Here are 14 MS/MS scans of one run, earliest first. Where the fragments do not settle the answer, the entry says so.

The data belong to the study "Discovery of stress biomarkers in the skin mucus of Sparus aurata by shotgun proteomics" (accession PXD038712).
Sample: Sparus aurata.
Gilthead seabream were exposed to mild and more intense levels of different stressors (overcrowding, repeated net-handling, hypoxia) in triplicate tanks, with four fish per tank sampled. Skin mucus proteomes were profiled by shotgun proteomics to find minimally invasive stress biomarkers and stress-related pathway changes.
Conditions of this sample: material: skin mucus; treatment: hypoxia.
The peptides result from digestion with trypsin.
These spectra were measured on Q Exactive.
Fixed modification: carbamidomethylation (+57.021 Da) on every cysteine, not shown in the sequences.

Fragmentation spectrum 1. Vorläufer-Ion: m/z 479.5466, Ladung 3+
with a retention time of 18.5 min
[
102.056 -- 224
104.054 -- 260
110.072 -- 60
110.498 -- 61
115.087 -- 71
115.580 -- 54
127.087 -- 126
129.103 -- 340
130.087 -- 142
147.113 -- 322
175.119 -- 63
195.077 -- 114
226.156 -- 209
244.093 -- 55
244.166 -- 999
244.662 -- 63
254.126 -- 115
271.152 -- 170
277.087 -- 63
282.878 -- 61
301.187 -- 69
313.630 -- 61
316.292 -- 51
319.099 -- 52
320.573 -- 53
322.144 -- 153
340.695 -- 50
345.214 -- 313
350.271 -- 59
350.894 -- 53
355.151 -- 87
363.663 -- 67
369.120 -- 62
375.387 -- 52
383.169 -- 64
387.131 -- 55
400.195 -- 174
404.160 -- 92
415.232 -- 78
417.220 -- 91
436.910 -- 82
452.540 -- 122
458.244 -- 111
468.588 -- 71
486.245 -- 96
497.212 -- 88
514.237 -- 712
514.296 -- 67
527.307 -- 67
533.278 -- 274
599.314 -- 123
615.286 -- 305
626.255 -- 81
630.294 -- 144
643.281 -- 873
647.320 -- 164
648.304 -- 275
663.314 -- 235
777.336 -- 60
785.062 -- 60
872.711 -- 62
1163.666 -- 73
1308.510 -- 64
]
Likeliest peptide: NRENEM[Oxidation]NGMTPK - 99%
Peak identities: 147.11 y1; 244.17 y2; 345.21 y3; 533.28 y5; 647.32 y6; 271.15 b2; 400.20 b3; 514.24 b4; 643.28 b5; 322.14 b5^2; 129.10 y1-H2O; 130.09 y1-NH3; 226.16 y2-H2O; 458.24 y4-H2O; 630.29 y6-NH3; 777.34 y7-NH3; 254.13 b2-NH3; 383.17 b3-NH3; 497.21 b4-NH3; 626.26 b5-NH3; 313.63 b5-NH3^2; 486.25 a4; 615.29 a5; 244.09 int(EN); 277.09 int(EM[Oxidation]); 404.16 int(NGMT); 102.06 E immonium; 104.05 M immonium

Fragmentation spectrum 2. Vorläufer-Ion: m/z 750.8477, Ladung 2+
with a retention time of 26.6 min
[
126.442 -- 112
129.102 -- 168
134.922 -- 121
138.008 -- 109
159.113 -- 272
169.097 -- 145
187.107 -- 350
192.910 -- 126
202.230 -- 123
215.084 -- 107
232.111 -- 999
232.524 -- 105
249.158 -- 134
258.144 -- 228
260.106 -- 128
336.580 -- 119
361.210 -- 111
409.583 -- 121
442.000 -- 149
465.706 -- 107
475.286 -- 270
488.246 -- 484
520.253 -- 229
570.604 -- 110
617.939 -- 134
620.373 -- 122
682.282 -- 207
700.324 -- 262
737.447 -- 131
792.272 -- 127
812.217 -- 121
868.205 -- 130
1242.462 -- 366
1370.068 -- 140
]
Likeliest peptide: SVAVDNTNPDPESR - 90%
Peak identities: 488.25 y4; 700.32 y6; 187.11 b2; 258.14 b3; 169.10 b2-H2O; 159.11 a2

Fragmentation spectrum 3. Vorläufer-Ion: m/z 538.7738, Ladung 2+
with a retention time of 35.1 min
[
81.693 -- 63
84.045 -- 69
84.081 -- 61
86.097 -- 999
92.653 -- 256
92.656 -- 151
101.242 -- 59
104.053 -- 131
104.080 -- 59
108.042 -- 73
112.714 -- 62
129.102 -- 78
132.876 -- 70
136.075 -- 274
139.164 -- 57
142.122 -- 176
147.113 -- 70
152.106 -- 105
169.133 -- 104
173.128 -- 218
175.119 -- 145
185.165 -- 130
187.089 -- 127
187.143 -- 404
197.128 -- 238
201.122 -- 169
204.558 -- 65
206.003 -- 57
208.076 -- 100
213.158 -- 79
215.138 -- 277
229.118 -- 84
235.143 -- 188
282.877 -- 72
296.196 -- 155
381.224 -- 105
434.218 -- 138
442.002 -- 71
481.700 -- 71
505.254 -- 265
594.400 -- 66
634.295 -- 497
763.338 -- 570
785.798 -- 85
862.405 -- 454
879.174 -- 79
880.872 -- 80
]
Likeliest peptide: LTVEEACVR - 99%
Peak identities: 175.12 y1; 434.22 y3; 505.25 y4; 634.30 y5; 763.34 y6; 862.41 y7; 215.14 b2; 197.13 b2-H2O; 296.20 b3-H2O; 187.14 a2; 173.13 int(TV-CO); 201.12 int(TV); 229.12 int(VE); 84.05 E-H2O immonium; 86.10 L/I immonium

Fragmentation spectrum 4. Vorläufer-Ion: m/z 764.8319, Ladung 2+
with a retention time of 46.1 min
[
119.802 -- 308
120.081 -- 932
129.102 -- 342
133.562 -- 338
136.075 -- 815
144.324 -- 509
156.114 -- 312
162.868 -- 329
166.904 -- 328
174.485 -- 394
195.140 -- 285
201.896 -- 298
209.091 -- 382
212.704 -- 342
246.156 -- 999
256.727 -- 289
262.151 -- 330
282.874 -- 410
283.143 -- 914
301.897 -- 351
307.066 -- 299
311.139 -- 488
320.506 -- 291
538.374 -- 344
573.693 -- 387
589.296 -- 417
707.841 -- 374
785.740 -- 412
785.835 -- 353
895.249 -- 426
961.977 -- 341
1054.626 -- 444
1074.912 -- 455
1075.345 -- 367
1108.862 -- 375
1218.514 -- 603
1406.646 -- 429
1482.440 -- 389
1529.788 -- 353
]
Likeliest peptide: FYEENEQLDDAR - 90%
Peak identities: 246.16 y2; 589.30 y5; 1218.51 y10; 311.14 b2; 283.14 a2; 120.08 F immonium; 136.08 Y immonium

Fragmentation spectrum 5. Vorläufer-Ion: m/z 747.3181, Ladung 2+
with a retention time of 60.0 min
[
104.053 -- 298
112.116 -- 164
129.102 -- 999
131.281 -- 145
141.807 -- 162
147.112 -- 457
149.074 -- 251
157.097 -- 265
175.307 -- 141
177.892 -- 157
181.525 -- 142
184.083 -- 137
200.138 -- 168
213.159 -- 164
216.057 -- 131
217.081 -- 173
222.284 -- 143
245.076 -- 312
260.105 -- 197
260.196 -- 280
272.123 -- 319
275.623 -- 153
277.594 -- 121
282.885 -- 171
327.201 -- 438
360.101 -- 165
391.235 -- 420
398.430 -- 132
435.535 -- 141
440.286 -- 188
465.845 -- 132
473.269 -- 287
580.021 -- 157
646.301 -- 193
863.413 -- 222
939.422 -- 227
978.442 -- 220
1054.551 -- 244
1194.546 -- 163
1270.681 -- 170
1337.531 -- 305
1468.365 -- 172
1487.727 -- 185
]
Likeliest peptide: GVDEDDEEDVMLK - 99%
Peak identities: 147.11 y1; 260.20 y2; 391.24 y3; 863.41 y7; 978.44 y8; 1337.53 y11; 157.10 b2; 272.12 b3; 129.10 a2; 360.10 int(DED); 104.05 M immonium

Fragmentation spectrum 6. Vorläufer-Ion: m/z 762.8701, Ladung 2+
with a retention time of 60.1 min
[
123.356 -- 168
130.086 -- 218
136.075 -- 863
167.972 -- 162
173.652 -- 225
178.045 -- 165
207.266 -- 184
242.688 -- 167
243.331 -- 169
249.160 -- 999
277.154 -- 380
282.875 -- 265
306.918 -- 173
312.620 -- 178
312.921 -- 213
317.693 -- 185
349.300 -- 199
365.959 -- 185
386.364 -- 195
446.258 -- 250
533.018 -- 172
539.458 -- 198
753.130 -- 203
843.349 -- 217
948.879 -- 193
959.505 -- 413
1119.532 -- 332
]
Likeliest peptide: YLECSALNQEGIK - 90%
Peak identities: 446.26 y4; 959.51 y9; 1119.53 y10; 277.15 b2; 130.09 y1-NH3; 249.16 a2; 136.08 Y immonium

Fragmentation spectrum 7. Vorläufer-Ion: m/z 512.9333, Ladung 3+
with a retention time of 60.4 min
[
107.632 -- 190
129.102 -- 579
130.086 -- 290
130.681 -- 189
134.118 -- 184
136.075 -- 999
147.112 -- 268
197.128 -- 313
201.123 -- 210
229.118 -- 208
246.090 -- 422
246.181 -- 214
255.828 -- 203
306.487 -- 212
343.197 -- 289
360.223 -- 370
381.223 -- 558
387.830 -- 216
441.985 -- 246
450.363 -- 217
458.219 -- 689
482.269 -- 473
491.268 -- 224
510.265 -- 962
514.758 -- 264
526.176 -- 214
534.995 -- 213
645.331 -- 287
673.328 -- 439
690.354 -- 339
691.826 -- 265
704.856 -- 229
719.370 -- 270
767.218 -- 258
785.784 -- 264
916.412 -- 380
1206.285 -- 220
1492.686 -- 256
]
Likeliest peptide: QIREYQDLMNVK - 70%; else QLREYQDLMNVK - 30%
Peak identities (best match): 147.11 y1; 246.18 y2; 360.22 y3; 491.27 y4; 719.37 y6; 704.86 y11^2; 690.35 b5; 129.10 y1-H2O; 130.09 y1-NH3; 343.20 y3-NH3; 381.22 b3-NH3; 510.27 b4-NH3; 673.33 b5-NH3; 916.41 b7-NH3; 458.22 b7-H2O^2; 514.76 b8-H2O^2; 201.12 int(DL-CO); 229.12 int(DL); 246.09 int(MN); 136.08 Y immonium

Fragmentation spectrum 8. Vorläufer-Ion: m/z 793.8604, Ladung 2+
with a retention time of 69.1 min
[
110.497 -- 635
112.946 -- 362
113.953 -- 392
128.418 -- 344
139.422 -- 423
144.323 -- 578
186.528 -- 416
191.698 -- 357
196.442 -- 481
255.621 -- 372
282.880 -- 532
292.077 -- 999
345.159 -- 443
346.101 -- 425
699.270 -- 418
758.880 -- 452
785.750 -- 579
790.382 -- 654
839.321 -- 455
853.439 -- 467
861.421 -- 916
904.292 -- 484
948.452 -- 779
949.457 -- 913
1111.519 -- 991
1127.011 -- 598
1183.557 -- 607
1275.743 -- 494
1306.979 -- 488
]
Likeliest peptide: MCLAYSAGATPMSAR - 90%
Peak identities: 790.38 y8; 861.42 y9; 948.45 y10; 1111.52 y11; 292.08 b2; 345.16 int(CLA); 949.46 y10+i

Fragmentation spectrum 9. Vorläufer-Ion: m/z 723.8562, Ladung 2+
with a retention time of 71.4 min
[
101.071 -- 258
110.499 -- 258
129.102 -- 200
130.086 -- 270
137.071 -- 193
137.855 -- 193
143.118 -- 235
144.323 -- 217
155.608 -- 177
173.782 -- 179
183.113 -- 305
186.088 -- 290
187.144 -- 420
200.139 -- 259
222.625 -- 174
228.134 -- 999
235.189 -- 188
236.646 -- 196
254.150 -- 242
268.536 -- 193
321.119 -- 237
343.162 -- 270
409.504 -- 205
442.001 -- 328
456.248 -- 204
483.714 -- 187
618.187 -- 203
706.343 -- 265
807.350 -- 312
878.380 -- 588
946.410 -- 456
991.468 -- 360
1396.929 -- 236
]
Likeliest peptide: NLDLIASSEEEAR - 90%
Peak identities: 807.35 y7; 878.38 y8; 991.47 y9; 228.13 b2; 343.16 b3; 456.25 b4; 200.14 a2

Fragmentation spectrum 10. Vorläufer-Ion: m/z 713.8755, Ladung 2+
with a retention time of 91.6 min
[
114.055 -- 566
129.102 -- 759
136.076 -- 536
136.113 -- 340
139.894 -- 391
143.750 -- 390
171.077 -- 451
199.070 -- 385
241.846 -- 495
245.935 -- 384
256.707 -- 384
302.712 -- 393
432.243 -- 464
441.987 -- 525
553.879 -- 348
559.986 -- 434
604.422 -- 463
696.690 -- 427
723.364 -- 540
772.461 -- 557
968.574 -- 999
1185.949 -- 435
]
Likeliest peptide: [Acetyl]-AESEPVLVQVGEK - 90%
Peak identities: 432.24 y4; 772.46 y7; 968.57 y9; 114.06 b1; 129.10 y1-H2O

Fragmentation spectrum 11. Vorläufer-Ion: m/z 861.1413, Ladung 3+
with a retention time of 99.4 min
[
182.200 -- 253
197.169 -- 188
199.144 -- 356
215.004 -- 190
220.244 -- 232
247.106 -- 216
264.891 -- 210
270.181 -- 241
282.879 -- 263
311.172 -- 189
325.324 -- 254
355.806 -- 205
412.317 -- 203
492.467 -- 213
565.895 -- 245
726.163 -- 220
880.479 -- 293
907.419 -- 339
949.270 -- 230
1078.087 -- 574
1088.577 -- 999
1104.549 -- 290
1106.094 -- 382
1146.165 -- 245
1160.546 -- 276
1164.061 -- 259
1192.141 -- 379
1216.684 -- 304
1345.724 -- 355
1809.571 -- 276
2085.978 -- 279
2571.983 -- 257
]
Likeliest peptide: VVATGPGLQQALTEKPNNFNIITR - 90%
Peak identities: 1088.58 y9; 1216.68 y10; 1345.72 y11; 1106.09 y20^2; 1192.14 y22^2; 199.14 b2; 270.18 b3

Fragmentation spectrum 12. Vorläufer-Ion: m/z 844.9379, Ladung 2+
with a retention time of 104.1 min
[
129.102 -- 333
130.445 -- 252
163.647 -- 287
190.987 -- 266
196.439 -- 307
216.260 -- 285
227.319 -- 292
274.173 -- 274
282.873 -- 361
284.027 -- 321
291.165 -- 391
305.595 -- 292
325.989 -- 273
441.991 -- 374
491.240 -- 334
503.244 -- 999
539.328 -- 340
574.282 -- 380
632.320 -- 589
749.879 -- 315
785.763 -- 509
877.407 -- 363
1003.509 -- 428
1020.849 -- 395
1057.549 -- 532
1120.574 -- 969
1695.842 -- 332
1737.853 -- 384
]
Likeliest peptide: AYFHLLEQIAPDGSK - 90%
Peak identities: 291.17 y3; 503.24 y5; 574.28 y6; 1057.55 y10; 632.32 b5; 129.10 y1-H2O

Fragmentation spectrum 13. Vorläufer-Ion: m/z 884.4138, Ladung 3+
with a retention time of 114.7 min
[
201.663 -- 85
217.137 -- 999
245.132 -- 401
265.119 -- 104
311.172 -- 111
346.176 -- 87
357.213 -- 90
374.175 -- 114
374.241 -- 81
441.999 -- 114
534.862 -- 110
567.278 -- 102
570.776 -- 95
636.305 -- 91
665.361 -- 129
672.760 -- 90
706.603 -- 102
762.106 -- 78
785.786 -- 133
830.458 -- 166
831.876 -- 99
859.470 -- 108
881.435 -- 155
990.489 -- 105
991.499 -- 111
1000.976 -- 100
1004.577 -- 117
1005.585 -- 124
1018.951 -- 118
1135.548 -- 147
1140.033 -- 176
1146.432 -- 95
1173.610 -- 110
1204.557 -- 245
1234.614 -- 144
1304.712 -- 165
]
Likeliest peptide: MIEYDIDRVVYEEDSEYQNIK - 90%
Peak identities: 374.24 y3; 665.36 y5; 881.44 y7; 245.13 b2; 374.18 b3; 1135.55 b9; 1234.61 b10; 357.21 y3-NH3; 217.14 a2; 346.18 a3

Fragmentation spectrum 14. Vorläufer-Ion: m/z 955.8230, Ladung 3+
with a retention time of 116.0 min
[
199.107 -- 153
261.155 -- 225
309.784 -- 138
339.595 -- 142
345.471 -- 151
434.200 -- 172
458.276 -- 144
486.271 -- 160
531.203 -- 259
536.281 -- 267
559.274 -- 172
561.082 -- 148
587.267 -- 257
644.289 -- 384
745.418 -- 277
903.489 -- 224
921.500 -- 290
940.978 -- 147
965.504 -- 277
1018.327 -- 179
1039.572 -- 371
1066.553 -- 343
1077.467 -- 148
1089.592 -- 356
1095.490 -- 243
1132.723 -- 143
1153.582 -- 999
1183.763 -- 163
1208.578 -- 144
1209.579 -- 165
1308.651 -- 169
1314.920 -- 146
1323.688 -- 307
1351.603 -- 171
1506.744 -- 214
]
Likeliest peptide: VLGPGPAESIPAPSSPTVLEEDSVQFNK - 60%
Peak identities: 261.16 y2; 536.28 y4; 1095.49 y9; 1208.58 y10; 921.50 b10; 1089.59 b12; 903.49 b10-H2O; 1209.58 y10+i